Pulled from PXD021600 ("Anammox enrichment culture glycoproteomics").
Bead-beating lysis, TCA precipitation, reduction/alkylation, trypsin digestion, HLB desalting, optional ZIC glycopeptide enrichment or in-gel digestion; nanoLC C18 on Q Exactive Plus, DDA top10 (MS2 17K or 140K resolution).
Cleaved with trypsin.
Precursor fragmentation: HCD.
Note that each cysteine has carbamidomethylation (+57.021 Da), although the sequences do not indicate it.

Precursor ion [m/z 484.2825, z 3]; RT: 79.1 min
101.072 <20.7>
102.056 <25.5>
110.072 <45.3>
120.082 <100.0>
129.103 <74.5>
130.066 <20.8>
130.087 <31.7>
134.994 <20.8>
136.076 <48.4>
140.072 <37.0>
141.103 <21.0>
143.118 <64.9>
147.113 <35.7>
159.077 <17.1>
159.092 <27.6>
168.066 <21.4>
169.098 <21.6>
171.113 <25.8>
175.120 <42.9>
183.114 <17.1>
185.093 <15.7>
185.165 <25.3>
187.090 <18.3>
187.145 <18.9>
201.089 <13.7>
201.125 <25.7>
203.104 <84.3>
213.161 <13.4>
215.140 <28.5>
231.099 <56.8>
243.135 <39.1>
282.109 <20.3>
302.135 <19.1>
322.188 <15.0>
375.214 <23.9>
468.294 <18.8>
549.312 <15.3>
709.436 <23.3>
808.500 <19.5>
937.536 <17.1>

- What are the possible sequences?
  1) TEAVLEVIQHAIK - 99%

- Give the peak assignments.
  147.113 (y1) | 468.294 (y4) | 709.436 (y6) | 808.500 (y7) | 937.536 (y8) | 231.099 (b2) | 302.135 (b3) | 129.103 (y1-18) | 130.087 (y1-17) | 203.104 (a2) | 322.188 (internal-HAI) | 101.072 (immonium Q) | 102.056 (immonium E) | 110.072 (immonium H)

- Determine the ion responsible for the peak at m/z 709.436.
  You are looking at y6 at m/z 709.436, which corresponds to the last 6 residues (IQHAIK), charge 1+.

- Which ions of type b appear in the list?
  b2 and b3.